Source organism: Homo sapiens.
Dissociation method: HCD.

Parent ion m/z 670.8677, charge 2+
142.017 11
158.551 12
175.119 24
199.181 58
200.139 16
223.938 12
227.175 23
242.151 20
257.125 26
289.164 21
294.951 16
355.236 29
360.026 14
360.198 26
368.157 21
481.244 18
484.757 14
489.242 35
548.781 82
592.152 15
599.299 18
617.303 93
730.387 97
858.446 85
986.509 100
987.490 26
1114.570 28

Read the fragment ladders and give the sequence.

The precursor ion (m/z 670.8677, charge 2+) has a neutral mass of 1339.721 Da.

y ladder from the C-terminus, baseline water + proton = 19.018:
y1 175.119: +156.101 = R
y2 289.164: +114.045 = N
y3 360.198: +71.034 = A
y4 489.242: +129.044 = E
y5 617.303: +128.061 = Q
y6 730.387: +113.084 = L/I
y7 858.446: +128.059 = Q
y8 986.509: +128.063 = Q
y9 1114.570: +128.061 = Q
Subtract the last y ion from the whole peptide (MH+): 226.16 = perhaps L/I + L/I

Starting from a proton (1.007), the b series reads from the N-terminus:
b2 227.175: +226.168 = perhaps L/I + L/I
b3 355.236: +128.061 = Q

That gives {226.168}QQQLQEANR; these steps do not settle the rest. Each L may be isoleucine.

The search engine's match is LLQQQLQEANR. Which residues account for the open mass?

LL accounts for the 226.168 gap (calc. 226.168).
Calculated mass 1339.721 Da; observed 1339.721 Da.

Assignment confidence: 99%
Fragment ions:
986.509 → y8
730.387 → y6
617.303 → y5
858.446 → y7
548.781 → y9-18(2+)
199.181 → a2
489.242 → y4
355.236 → b3
1114.570 → y9
360.198 → y3
257.125 → int. QQ
175.119 → y1
227.175 → b2
289.164 → y2
242.151 → int. LQ
599.299 → y5-18
484.757 → y8-18(2+)